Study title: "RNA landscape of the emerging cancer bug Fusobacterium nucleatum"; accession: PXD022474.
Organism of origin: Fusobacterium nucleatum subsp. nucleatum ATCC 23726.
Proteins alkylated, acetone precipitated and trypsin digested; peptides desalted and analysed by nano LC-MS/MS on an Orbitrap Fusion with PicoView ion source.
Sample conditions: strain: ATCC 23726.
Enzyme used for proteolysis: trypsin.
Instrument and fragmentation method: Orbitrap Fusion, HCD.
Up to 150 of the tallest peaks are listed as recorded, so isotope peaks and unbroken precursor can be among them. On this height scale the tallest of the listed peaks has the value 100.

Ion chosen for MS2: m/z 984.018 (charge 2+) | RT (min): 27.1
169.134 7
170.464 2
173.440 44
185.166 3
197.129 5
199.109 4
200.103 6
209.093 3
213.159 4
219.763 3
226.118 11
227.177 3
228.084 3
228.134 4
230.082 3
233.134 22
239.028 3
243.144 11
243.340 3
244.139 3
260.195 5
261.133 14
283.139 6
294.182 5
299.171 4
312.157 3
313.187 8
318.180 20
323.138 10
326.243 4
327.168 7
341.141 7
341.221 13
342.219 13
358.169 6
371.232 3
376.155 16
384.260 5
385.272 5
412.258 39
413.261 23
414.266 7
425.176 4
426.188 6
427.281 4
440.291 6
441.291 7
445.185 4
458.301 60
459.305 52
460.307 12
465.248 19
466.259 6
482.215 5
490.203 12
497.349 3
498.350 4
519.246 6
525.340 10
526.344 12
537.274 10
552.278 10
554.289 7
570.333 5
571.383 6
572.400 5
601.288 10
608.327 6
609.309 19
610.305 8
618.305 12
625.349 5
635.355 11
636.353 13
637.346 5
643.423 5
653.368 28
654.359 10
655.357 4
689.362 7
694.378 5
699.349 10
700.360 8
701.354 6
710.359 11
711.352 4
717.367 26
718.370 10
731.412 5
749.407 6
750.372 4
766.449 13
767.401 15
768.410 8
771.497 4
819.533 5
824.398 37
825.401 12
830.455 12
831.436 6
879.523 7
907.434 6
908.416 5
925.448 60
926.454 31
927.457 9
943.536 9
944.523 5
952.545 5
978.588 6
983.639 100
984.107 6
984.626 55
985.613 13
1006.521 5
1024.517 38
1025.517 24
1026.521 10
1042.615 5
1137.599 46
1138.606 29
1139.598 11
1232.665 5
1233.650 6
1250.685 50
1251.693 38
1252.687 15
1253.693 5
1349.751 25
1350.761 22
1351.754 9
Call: M[Oxidation]LDNKVILVTGGTGSFGNK
Match confidence: confident
Matched intensity: 47%
Bonds covered: 14 of 18
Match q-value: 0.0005
Protein match: UDP-N-acetylglucosamine 4,6-dehydratase (pseB, D5RFG3)
Residues: 1-19
Neutral mass: 1966.021 Da
Stretches of unproven order: M1-L2, G17-K19
Interpreted peaks: 925.448 [y10], 1250.685 [y13], 1137.599 [y12], 1024.517 [y11], 1251.693 [y13 isotope], 824.398 [y9], 926.454 [y10 isotope], 1138.606 [y12 isotope], 653.368 [b6-CH4SO], 717.367 [b6], 1349.751 [y14], 1025.517 [y11 isotope], 233.134 [a2], 1350.761 [y14 isotope], 318.180 [y3], 465.248 [y4], 609.309 [y6], 376.155 [b3], 1252.687 [y13 2nd isotope], 261.133 [b2], 342.219 [int(NKV)], 766.449 [b7-CH4SO], 830.455 [b7], 825.401 [y9 isotope], 490.203 [b4], 618.305 [b5], 710.359 [y7], 552.278 [y5], 718.370 [b6 isotope], 699.349 [b6-H2O], 1026.521 [y11 2nd isotope], 943.536 [b8], 927.457 [y10 2nd isotope], 1351.754 [y14 2nd isotope], 907.434 [y10-H2O], 1233.650 [y13-NH3], 1006.521 [y11-H2O], 1042.615 [b9], 197.129 [b2-CH4SO], 1253.693 [y13 3rd isotope], 908.416 [y10-NH3], 1232.665 [y13-H2O], 371.232 [int(LVTG)], 227.177 [int(IL)], 312.157 [b3-CH4SO]